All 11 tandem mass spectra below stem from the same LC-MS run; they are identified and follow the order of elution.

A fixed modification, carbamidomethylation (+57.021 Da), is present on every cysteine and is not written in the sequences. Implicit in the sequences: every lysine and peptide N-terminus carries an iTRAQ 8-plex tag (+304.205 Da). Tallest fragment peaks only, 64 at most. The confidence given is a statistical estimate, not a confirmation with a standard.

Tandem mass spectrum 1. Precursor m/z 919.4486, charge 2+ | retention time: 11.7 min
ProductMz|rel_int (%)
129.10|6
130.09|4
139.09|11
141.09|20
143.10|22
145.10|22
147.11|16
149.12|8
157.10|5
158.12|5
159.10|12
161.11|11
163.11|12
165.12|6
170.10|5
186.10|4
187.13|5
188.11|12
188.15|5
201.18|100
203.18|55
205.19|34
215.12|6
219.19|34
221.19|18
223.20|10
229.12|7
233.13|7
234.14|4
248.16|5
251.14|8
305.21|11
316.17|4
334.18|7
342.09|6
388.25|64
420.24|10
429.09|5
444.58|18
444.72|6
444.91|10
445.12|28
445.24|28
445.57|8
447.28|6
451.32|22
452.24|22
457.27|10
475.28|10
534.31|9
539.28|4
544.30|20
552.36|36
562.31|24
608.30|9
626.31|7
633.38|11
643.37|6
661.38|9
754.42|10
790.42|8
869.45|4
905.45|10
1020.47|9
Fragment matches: 451.32 [y1 +K] | 552.36 [y2 +T] | 754.42 [y4 +SD] | 869.45 [y5 +D] | 452.24 [b1 +M[+15.9949]] | 539.28 [b2 +S] | 626.31 [b3 +S] | 475.28 [b2-CH4SO] | 562.31 [b3-CH4SO] | 608.30 [b3-H2O] | 661.38 [b4-CH4SO] | 790.42 [b5-CH4SO] | 905.45 [b6-CH4SO] | 1020.47 [b7-CH4SO] | 305.21 [intact tag]
Peptide call: M[+15.9949]SSVEDDSDTK [90%]
Precursor error: -2.5 ppm
Intensity explained: 21%
From protein: Scaffold attachment factor B1 (Safb, O88453)

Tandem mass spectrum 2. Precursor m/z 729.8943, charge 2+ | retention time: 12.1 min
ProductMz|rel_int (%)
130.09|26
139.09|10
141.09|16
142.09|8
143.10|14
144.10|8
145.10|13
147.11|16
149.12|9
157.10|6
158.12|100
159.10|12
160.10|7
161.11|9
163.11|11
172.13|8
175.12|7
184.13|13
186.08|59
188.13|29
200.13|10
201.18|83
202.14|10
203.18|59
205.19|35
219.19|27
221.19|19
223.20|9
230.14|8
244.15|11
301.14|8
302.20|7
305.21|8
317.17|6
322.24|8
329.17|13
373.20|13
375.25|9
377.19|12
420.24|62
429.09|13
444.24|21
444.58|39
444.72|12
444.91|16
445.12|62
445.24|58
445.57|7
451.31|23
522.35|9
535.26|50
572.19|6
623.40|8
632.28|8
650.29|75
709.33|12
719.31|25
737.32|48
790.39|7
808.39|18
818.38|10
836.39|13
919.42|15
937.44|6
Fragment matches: 451.31 [y1 +K] | 522.35 [y2 +A] | 623.40 [y3 +T] | 420.24 [b1 +D] | 535.26 [b2 +D] | 650.29 [b3 +D] | 737.32 [b4 +S] | 836.39 [b5 +V] | 937.44 [b6 +T] | 632.28 [b3-H2O] | 719.31 [b4-H2O] | 818.38 [b5-H2O] | 919.42 [b6-H2O] | 709.33 [a4] | 808.39 [a5] | 305.21 [intact tag]
Peptide call: DDDSVTAK [90%]
Precursor error: -5.7 ppm
Intensity explained: 29%
From protein: ARF GTPase-activating protein GIT2 (Git2, Q66H91)

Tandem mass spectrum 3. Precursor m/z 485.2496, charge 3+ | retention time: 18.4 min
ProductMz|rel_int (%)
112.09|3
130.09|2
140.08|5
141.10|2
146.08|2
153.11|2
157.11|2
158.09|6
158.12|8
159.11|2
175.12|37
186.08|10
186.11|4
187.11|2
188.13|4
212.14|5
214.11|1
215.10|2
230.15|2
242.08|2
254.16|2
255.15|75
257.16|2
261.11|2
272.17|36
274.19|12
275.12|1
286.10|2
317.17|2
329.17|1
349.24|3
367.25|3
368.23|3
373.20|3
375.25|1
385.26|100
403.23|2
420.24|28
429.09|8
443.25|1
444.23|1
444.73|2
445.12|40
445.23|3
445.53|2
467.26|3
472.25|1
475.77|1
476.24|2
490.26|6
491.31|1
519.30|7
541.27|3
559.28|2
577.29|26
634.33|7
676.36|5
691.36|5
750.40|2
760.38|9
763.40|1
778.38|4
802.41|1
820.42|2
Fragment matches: 175.12 [y1 +R] | 274.19 [y2 +V] | 403.23 [y3 +E] | 490.26 [y4 +S] | 577.29 [y5 +S] | 676.36 [y6 +V] | 763.40 [y7 +S] | 820.42 [y8 +G] | 420.24 [b1 +D] | 519.30 [b2 +V] | 634.33 [b3 +D] | 691.36 [b4 +G] | 778.38 [b5 +S] | 157.11 [y1-H2O] | 158.09 [y1-NH3] | 257.16 [y2-NH3] | 472.25 [y4-H2O] | 559.28 [y5-H2O] | 373.20 [y7-H2O^2+] | 802.41 [y8-H2O] | 760.38 [b5-H2O] | 491.31 [a2] | 750.40 [a5] | 112.09 [immonium R-NH3]
Peptide call: DVDGSVSSEVR [90%]
Precursor error: -6.4 ppm
Intensity explained: 33%
From protein: Lipolysis-stimulated lipoprotein receptor (Lsr, Q9WU74)

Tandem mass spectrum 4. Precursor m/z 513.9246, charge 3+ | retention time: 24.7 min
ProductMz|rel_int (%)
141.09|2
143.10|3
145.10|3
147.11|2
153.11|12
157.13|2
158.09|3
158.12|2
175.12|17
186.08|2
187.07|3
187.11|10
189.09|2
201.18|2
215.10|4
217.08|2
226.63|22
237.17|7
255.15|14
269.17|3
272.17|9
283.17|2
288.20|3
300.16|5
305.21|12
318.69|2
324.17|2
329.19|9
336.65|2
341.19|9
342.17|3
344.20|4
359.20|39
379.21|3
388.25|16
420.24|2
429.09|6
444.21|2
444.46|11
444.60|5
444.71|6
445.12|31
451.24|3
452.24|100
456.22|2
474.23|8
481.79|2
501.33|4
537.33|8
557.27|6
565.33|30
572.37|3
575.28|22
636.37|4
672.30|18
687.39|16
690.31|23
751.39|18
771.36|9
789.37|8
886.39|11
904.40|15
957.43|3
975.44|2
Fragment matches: 175.12 [y1 +R] | 272.17 [y2 +P] | 359.20 [y3 +S] | 474.23 [y4 +D] | 575.28 [y5 +T] | 690.31 [y6 +D] | 789.37 [y7 +V] | 904.40 [y8 +D] | 975.44 [y9 +A] | 452.24 [b1 +M[+15.9949]] | 565.33 [b2 +I] | 636.37 [b3 +A] | 751.39 [b4 +D] | 158.09 [y1-NH3] | 255.15 [y2-NH3] | 341.19 [y3-H2O] | 342.17 [y3-NH3] | 456.22 [y4-H2O] | 557.27 [y5-H2O] | 672.30 [y6-H2O] | 336.65 [y6-H2O^2+] | 771.36 [y7-H2O] | 886.39 [y8-H2O] | 957.43 [y9-H2O] | 501.33 [b2-CH4SO] | 572.37 [b3-CH4SO] | 687.39 [b4-CH4SO] | 537.33 [a2] | 187.07 [int. AD] | 187.11 [int. DV-CO] | 189.09 [int. DT-CO] | 215.10 [int. DV] | 217.08 [int. DT] | 300.16 [int. IAD] | 305.21 [intact tag]
Peptide call: M[+15.9949]IADVDTDSPR [99%]
Precursor error: -2.2 ppm
Intensity explained: 72%

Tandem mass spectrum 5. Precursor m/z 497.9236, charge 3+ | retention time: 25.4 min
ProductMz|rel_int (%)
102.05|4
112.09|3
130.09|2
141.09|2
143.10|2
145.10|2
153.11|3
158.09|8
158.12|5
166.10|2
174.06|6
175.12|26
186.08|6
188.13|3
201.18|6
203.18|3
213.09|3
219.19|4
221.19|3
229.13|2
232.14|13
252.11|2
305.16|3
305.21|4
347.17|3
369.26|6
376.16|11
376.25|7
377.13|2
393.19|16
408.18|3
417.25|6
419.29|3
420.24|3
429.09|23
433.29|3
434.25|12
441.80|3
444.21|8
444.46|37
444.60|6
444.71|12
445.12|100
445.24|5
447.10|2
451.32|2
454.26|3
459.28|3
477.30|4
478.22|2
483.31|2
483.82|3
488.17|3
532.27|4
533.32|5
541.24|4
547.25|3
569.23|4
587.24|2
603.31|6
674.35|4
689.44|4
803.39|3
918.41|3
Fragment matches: 175.12 [y1 +R] | 417.25 [y3 +LE] | 532.27 [y4 +D] | 603.31 [y5 +A] | 674.35 [y6 +A] | 803.39 [y7 +E] | 918.41 [y8 +D] | 376.25 [b1 +A] | 477.30 [b2 +T] | 158.09 [y1-NH3] | 393.19 [y7-H2O^2+] | 459.28 [b2-H2O] | 102.05 [immonium E] | 112.09 [immonium R-NH3] | 305.21 [intact tag]
Peptide call: ATPDEAADLER [99%]
Precursor error: -2.0 ppm
Intensity explained: 22%

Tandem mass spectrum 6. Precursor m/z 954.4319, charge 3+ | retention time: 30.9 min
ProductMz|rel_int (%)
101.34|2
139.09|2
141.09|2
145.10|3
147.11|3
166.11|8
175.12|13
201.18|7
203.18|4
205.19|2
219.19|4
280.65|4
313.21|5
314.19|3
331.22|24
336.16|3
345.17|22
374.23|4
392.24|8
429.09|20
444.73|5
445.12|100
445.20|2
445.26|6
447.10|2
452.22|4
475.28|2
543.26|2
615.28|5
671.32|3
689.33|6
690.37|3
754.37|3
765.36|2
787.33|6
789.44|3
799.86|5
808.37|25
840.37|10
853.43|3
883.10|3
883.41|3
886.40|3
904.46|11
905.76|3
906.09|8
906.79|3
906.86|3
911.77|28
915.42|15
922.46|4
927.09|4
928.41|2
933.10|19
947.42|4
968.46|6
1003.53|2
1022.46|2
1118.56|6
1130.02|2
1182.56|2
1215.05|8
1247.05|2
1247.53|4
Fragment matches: 175.12 [y1 +R] | 331.22 [y2 +R] | 166.11 [y2^2+] | 280.65 [y4^2+ +ND] | 689.33 [y5 +E] | 345.17 [y5^2+] | 452.22 [y7^2+ +VD] | 840.37 [y14^2+] | 947.42 [y16^2+ +VD] | 392.24 [b1 +S] | 754.37 [b4 +M[+15.9949]SQ] | 853.43 [b5 +V] | 968.46 [b6 +D] | 1182.56 [b8 +VD] | 313.21 [y2-H2O] | 314.19 [y2-NH3] | 543.26 [y4-NH3] | 671.32 [y5-H2O] | 336.16 [y5-H2O^2+] | 787.33 [y6-NH3] | 886.40 [y7-NH3] | 808.37 [y14-CH4SO^2+] | 915.42 [y16-CH4SO^2+] | 475.28 [b2-CH4SO] | 690.37 [b4-CH4SO] | 789.44 [b5-CH4SO] | 904.46 [b6-CH4SO] | 1003.53 [b7-CH4SO] | 1118.56 [b8-CH4SO] | 933.10 [p-CH4SO^3+]
Peptide call: SM[+15.9949]SQVDVDSGIENM[+15.9949]EVDENDRR [90%]
Precursor error: -0.7 ppm
Intensity explained: 47%

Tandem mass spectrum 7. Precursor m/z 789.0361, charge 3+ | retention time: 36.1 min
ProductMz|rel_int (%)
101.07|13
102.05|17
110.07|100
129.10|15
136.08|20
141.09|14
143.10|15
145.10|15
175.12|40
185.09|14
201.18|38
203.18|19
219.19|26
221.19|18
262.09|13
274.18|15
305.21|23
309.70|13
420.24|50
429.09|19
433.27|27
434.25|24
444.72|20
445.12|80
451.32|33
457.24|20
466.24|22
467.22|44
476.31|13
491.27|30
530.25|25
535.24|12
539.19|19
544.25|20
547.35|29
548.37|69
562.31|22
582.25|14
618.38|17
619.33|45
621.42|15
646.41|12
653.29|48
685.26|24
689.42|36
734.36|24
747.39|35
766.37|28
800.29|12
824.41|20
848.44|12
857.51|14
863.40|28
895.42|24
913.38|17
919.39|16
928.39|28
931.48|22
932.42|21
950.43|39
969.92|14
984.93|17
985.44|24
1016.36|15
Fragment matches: 175.12 [y1 +R] | 467.22 [y3 +YE] | 582.25 [y4 +D] | 653.29 [y5 +A] | 766.37 [y6 +I] | 895.42 [y7 +E] | 420.24 [b1 +D] | 491.27 [b2 +A] | 619.33 [b3 +Q] | 747.39 [b4 +Q] | 848.44 [b5 +T] | 931.48 [b6-H2O] | 101.07 [immonium Q] | 102.05 [immonium E] | 136.08 [immonium Y] | 305.21 [intact tag]
Peptide call: DAQQTTLM[+15.9949]NM[+15.9949]EIADYER [99%]
Precursor error: -0.7 ppm
Intensity explained: 29%
From protein: GRIP and coiled-coil domain-containing protein 2 (Gcc2, D3ZZL9)

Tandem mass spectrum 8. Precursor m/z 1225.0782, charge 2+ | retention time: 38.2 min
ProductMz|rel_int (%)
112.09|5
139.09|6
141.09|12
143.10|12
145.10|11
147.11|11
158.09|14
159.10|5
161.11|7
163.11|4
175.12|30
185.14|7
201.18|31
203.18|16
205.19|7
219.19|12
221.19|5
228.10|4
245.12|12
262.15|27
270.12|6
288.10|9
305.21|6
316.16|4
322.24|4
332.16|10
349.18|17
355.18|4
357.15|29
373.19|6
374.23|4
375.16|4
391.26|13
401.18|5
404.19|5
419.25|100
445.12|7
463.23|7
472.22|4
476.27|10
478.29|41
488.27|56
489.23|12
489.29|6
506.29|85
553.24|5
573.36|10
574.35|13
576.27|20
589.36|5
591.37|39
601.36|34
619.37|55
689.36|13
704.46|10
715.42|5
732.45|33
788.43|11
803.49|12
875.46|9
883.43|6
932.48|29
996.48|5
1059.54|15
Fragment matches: 175.12 [y1 +R] | 262.15 [y2 +S] | 349.18 [y3 +S] | 553.24 [y5 +GM[+15.9949]] | 419.25 [b1 +N] | 506.29 [b2 +S] | 619.37 [b3 +L] | 732.45 [b4 +L] | 803.49 [b5 +A] | 158.09 [y1-NH3] | 245.12 [y2-NH3] | 332.16 [y3-NH3] | 489.23 [y5-CH4SO] | 576.27 [y6-CH4SO] | 689.36 [y7-CH4SO] | 788.43 [y8-CH4SO] | 875.46 [y9-CH4SO] | 488.27 [b2-H2O] | 601.36 [b3-H2O] | 715.42 [b4-NH3] | 391.26 [a1] | 478.29 [a2] | 591.37 [a3] | 704.46 [a4] | 112.09 [immonium R-NH3] | 305.21 [intact tag]
Peptide call: NSLLAGGDDDTM[+15.9949]SVISGM[+15.9949]SSR [90%]
Precursor error: +0.1 ppm
Intensity explained: 66%
From protein: Cohesin subunit SA (Stag2, A0A0G2K4D9)

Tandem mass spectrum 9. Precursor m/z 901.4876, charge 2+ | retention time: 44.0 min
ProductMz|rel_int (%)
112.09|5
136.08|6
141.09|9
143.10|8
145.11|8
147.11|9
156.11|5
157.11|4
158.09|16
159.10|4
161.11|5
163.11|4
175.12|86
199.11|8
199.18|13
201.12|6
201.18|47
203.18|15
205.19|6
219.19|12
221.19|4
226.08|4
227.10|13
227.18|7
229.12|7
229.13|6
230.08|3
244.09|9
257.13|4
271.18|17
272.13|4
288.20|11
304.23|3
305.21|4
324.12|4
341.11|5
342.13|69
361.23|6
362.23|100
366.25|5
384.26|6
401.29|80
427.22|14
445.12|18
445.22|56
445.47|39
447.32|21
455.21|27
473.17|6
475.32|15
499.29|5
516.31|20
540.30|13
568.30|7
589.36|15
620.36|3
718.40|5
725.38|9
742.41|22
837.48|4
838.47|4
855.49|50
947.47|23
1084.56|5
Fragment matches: 175.12 [y1 +R] | 288.20 [y2 +L] | 401.29 [y3 +L] | 516.31 [y4 +D] | 742.41 [y6 +PE] | 855.49 [y7 +L] | 1084.56 [y10 +GGD] | 362.23 [b1 +G] | 475.32 [b2 +I] | 589.36 [b3 +N] | 718.40 [b4 +E] | 947.47 [b7 +GGD] | 157.11 [y1-H2O] | 158.09 [y1-NH3] | 271.18 [y2-NH3] | 384.26 [y3-NH3] | 499.29 [y4-NH3] | 725.38 [y6-NH3] | 837.48 [y7-H2O] | 838.47 [y7-NH3] | 447.32 [a2] | 199.11 [int. PE-CO] | 199.18 [int. LL-CO] | 201.12 [int. DL-CO] | 226.08 [int. NE-H2O] | 227.10 [int. PE] | 227.18 [int. LL] | 229.12 [int. DL] | 230.08 [int. GGD] | 244.09 [int. NE] | 324.12 [int. PED-H2O] | 342.13 [int. PED] | 455.21 [int. DLPE] | 568.30 [int. PEDLL] | 112.09 [immonium R-NH3] | 305.21 [intact tag]
Peptide call: GINEGGDLPEDLLR [90%]
Precursor error: +4.5 ppm
Intensity explained: 68%

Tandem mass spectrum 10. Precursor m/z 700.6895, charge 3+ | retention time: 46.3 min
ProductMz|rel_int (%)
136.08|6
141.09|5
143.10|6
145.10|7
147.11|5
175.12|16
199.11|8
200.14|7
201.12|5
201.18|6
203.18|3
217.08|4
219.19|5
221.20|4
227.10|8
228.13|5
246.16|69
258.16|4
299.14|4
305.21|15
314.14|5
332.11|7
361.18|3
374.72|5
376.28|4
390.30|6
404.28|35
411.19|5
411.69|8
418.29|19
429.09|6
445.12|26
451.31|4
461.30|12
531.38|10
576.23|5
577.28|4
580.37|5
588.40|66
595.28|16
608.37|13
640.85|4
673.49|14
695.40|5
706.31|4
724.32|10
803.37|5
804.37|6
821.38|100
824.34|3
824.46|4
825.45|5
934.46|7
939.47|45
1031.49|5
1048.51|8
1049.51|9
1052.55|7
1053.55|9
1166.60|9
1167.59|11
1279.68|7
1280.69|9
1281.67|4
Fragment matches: 175.12 [y1 +R] | 246.16 [y2 +A] | 361.18 [y3 +D] | 595.28 [y5 +SF] | 724.32 [y6 +E] | 821.38 [y7 +P] | 411.19 [y7^2+] | 934.46 [y8 +L] | 1048.51 [y9 +N] | 404.28 [b1 +V] | 461.30 [b2 +G] | 608.37 [b3 +F] | 695.40 [b4 +S] | 939.47 [b6 +ED] | 1052.55 [b7 +I] | 1166.60 [b8 +N] | 1279.68 [b9 +L] | 706.31 [y6-H2O] | 803.37 [y7-H2O] | 1031.49 [y9-NH3] | 376.28 [a1] | 580.37 [a3] | 199.11 [int. PE-CO] | 200.14 [int. IN-CO] | 217.08 [int. SE] | 227.10 [int. PE] | 228.13 [int. IN] | 314.14 [int. PES] | 332.11 [int. SED] | 576.23 [int. PESFD] | 305.21 [intact tag] | 1049.51 [y9 M+1] | 1053.55 [b7 M+1] | 1167.59 [b8 M+1] | 1280.69 [b9 M+1] | 1281.67 [b9 M+2]
Peptide call: VGFSEDINLPESFDAR [99%]
Precursor error: -0.5 ppm
Intensity explained: 66%

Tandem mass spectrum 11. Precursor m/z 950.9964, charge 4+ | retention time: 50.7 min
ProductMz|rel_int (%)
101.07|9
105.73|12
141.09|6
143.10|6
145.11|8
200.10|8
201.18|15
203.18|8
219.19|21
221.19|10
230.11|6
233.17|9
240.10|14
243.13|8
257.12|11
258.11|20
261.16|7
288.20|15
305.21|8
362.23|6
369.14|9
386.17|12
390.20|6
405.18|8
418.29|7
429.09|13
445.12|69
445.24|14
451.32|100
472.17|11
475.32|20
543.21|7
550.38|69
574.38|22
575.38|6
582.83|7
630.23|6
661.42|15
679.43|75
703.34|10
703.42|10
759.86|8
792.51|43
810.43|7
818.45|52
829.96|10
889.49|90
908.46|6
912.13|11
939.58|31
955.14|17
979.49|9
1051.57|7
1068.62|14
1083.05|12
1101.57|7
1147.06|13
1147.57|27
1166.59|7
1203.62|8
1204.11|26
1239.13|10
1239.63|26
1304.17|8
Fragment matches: 451.32 [y1 +K] | 550.38 [y2 +V] | 679.43 [y3 +E] | 792.51 [y4 +L] | 939.58 [y5 +F] | 1068.62 [y6 +E] | 362.23 [b1 +G] | 475.32 [b2 +L] | 574.38 [b3 +V] | 703.42 [b4 +E] | 818.45 [b5 +D] | 889.49 [b6 +A] | 1101.57 [b8 +PD] | 1147.06 [b20^2+] | 1203.62 [b21^2+ +L] | 1239.13 [b22^2+ +A] | 661.42 [y3-H2O] | 200.10 [int. QA] | 230.11 [int. QE-CO] | 233.17 [int. FL-CO] | 240.10 [int. QE-H2O] | 243.13 [int. EL] | 257.12 [int. QQ] | 258.11 [int. QE] | 261.16 [int. FL] | 386.17 [int. QQE] | 390.20 [int. EFL] | 405.18 [int. QEF] | 472.17 [int. PDGSD] | 543.21 [int. PDGSDA] | 101.07 [immonium Q] | 305.21 [intact tag] | 575.38 [b3 M+1] | 1147.57 [b20^2+ M+1] | 1239.63 [b22^2+ M+1]
Peptide call: GLVEDAPDGSDASPLVHQAELAQQEFLEVK [99%]
Precursor error: -4.3 ppm
Intensity explained: 68%
From protein: Microtubule-actin cross-linking factor 1 (Macf1, D3ZHV2)

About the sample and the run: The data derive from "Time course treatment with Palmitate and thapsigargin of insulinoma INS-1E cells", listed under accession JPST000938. Sample from Rattus rattus. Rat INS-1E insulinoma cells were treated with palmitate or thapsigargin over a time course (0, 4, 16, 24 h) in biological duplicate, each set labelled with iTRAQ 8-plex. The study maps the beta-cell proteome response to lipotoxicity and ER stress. Recorded for this sample: material: INS-1E insulinoma cells; strain: INS-1E. The protease used was trypsin. Data were collected with HCD fragmentation on LTQ Orbitrap Velos.